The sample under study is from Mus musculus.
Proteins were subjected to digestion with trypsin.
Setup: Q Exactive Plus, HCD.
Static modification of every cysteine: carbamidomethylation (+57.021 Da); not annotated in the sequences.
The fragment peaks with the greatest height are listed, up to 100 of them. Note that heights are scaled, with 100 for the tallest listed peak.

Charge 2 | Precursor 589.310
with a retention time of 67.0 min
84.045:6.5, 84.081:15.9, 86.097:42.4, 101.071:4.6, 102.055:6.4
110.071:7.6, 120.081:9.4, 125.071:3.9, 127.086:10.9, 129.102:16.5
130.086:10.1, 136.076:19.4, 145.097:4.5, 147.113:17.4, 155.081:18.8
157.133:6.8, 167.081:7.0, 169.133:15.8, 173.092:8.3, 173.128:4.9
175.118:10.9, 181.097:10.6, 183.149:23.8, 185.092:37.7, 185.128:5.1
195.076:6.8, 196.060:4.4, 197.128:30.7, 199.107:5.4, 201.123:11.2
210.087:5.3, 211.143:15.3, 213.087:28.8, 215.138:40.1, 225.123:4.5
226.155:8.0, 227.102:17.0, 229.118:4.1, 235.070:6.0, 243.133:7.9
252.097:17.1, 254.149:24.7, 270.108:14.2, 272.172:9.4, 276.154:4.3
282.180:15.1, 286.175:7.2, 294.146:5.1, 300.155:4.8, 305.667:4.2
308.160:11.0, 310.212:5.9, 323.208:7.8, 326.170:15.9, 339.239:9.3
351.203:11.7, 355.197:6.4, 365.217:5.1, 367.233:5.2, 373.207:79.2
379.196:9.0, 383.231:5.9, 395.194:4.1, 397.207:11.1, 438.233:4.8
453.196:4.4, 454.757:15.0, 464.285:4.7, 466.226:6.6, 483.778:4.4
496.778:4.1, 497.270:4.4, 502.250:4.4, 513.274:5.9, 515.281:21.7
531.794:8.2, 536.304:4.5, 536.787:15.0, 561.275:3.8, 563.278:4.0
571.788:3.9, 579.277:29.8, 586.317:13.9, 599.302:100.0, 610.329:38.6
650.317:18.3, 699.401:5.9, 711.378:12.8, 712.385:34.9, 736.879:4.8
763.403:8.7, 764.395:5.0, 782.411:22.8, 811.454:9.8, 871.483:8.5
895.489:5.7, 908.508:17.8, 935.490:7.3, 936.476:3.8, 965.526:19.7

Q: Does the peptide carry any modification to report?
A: No modification to report.

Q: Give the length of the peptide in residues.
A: 11 residues.

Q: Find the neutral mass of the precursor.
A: 1176.605 Da, where the mass equals 2 times (m/z − 1.00728).

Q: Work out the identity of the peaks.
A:
y1: 147.11
y2: 276.15
y3: 373.21
y4: 502.25
y5: 599.30
y5++: 300.16
y6: 712.39
y7: 811.45
y8: 908.51
y8++: 454.76
y9: 965.53
y10++: 531.79
b2: 213.09
b3: 270.11
b5: 466.23
y1-H2O: 129.10
y1-NH3: 130.09
y3-H2O: 355.20
b2-H2O: 195.08
b3-H2O: 252.10
a2: 185.09
a5: 438.23
internal GPV: 254.15
internal PVI: 310.21
internal PGPV: 351.20
internal GPVI: 367.23
internal PEPE: 453.20
internal PGPVI: 464.29
internal PVIPE: 536.30
imm. E-H2O: 84.05
imm. K-NH3: 84.08
imm. L/I: 86.10
imm. E: 102.06

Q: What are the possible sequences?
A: DPGPVIPEPEK (99%)
Apparently also in the isolation window: EITALAPSTM[+15.9949]K (2+), giving b2 243.13, y2 294.15, y3 395.19, y5 579.28, y6 650.32, y7 763.40, y9 935.49